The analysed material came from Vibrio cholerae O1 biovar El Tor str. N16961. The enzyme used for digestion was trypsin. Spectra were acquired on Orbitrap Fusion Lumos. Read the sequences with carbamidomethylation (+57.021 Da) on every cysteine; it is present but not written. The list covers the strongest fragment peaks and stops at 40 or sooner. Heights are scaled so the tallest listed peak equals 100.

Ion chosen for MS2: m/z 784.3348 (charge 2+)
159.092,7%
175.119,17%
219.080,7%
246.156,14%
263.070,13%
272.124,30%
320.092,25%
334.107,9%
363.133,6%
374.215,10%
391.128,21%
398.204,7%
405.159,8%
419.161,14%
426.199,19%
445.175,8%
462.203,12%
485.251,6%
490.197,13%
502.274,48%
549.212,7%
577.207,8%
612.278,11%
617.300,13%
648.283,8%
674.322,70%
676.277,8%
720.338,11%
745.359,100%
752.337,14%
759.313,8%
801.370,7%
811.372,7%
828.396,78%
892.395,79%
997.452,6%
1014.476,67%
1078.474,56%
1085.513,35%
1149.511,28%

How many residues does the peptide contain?
The peptide is 14 residues long.

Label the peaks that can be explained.
159.092 is W immonium, 175.119 is y1, 219.080 is internal M(+15.99)A, 246.156 is y2, 263.070 is internal DM(+15.99), 272.124 is b3, 320.092 is internal GDM(+15.99), 334.107 is internal DM(+15.99)A, 374.215 is y3, 391.128 is internal GDM(+15.99)A, 405.159 is internal M(+15.99)AW, 419.161 is b4, 426.199 is b5-CH4SO, 462.203 is a5, 485.251 is y4-NH3, 490.197 is b5, 502.274 is y4, 612.278 is b6-CH4SO, 617.300 is y5, 648.283 is a6, 674.322 is y6, 676.277 is b6, 745.359 is y7, 752.337 is precursor-CH4SO(2+), 759.313 is b7-CH4SO, 828.396 is y8-CH4SO, 892.395 is y8, 1014.476 is y9-CH4SO, 1078.474 is y9, 1085.513 is y10-CH4SO, 1149.511 is y10

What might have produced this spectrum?
VGDM(+15.99)AWM(+15.99)AGDQQAR (0.99)

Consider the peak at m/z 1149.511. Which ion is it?
m/z 1149.511: y10, the last 10 residues (AWMAGDQQAR), charge 1+.

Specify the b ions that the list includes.
b3, b4, b5 and b6.